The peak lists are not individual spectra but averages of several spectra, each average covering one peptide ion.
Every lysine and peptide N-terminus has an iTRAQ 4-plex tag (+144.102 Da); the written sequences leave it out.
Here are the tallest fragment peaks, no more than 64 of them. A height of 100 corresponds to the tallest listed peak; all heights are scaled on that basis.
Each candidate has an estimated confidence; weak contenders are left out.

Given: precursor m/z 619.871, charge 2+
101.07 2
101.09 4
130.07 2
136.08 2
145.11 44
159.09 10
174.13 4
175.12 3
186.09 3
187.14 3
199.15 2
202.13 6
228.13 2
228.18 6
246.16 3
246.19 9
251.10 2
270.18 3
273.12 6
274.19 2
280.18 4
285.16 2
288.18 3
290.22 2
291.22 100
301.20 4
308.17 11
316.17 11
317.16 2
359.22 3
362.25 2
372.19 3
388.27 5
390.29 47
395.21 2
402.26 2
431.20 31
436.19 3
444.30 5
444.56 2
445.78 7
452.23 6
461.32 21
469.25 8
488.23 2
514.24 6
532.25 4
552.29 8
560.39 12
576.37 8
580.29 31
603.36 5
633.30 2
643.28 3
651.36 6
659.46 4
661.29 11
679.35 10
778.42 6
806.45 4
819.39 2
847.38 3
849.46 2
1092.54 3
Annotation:
- 101.07: Imm-Q
- 136.08: Imm-Y
- 145.11: whole tag
- 186.09: GQ internal
- 199.15: VV internal
- 228.13: QV internal
- 270.18: VVA internal
- 273.12: SGQ internal
- 274.19: y1-NH3+
- 280.18: a1+
- 285.16: GQV internal
- 291.22: y1+
- 308.17: b1+
- 372.19: SGQV internal
- 390.29: y2+
- 395.21: b2+
- 452.23: b3+
- 461.32: y3+
- 552.29: a4+
- 560.39: y4+
- 580.29: b4+
- 651.36: a5+
- 659.46: y5+
- 679.35: b5+
- 778.42: b6+
- 849.46: b7+
Assignment: YSGQVVAVK
Chance of being right: 0.99
Modifications: only the fixed ones
Theoretical neutral mass: 1237.7274 Da
Share of listed intensity explained: 64%
From protein: Protein ACTIVITY OF BC1 COMPLEX KINASE 3, chloroplastic (ABC1K3, Q9MA15)
Residues: 237-245
Taxon: Arabidopsis thaliana
Order not fixed by the main ion series: none

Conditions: The biological material was derived from Arabidopsis thaliana. Fragmented using HCD.